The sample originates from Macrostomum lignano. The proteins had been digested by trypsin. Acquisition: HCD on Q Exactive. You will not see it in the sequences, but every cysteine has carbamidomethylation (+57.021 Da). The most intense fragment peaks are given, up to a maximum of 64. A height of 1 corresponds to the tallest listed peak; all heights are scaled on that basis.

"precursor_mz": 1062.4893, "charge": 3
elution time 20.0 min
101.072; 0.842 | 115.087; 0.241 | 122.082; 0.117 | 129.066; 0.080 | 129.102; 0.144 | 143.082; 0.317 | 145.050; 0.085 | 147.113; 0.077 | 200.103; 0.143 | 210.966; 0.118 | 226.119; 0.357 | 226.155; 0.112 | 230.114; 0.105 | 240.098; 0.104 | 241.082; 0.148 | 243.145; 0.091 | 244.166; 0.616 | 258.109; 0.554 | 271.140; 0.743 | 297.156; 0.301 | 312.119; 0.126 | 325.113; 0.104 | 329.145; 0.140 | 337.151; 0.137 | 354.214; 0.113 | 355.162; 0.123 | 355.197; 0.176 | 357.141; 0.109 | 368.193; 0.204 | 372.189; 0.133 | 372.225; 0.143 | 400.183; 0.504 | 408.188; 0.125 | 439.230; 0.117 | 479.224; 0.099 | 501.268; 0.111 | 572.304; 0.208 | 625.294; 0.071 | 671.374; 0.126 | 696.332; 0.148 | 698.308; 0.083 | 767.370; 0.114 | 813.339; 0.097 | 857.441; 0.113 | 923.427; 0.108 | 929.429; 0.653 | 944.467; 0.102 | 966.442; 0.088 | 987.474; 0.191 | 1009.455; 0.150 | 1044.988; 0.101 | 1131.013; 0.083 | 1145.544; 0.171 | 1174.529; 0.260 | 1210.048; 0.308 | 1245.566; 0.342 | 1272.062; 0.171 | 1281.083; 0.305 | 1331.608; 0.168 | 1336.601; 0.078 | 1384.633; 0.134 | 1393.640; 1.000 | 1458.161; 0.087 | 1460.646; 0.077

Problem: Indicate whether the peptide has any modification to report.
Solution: None.

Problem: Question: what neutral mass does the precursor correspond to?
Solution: Computed: 3184.446 Da. Method: (m/z − 1.00728) × 3.

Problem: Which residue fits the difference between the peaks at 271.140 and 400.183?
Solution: A residue mass of 129.043, that of glutamate (E), matches the observed gap of 129.043.

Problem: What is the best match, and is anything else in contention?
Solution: AAQEPQAAASGDDKKEQEGESNSGEVAEQPK, 0.99

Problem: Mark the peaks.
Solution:
imm(Q)	101.072
a2	115.087
y1-H2O	129.102
b2	143.082
y1	147.113
internal AQ	200.103
internal PQ	226.119
y2-H2O	226.155
internal AAS	230.114
internal QE-H2O	240.098
a3	243.145
y2	244.166
internal QE	258.109
b3	271.140
internal PQA	297.156
internal AQE	329.145
internal QEP-H2O	337.151
y3-H2O	354.214
internal QEP	355.162
y3-NH3	355.197
internal PQAA	368.193
a4	372.189
y3	372.225
b4	400.183
internal PQAAA	439.230
b5-H2O	479.224
y4	501.268
y5	572.304
b6	625.294
y6	671.374
b7	696.332
b8	767.370
y8	857.441
y17++	923.427
y9	944.467
y18++	987.474
y19++	1044.988
y21++	1131.013
y11	1145.544
y22++	1174.529
y23++	1210.048
y24++	1245.566
y25++	1281.083
y13	1331.608
y26-NH3++	1336.601
y27-H2O++	1384.633
y27++	1393.640
y28++	1458.161
y14	1460.646

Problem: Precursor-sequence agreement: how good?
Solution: Expected m/z 1062.4870; deviation +2.1 ppm.

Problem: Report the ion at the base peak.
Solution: m/z 1393.640 is assigned as y27++, that is, the last 27 residues (PQAAASGDDKKEQEGESNSGEVAEQPK), charge 2+.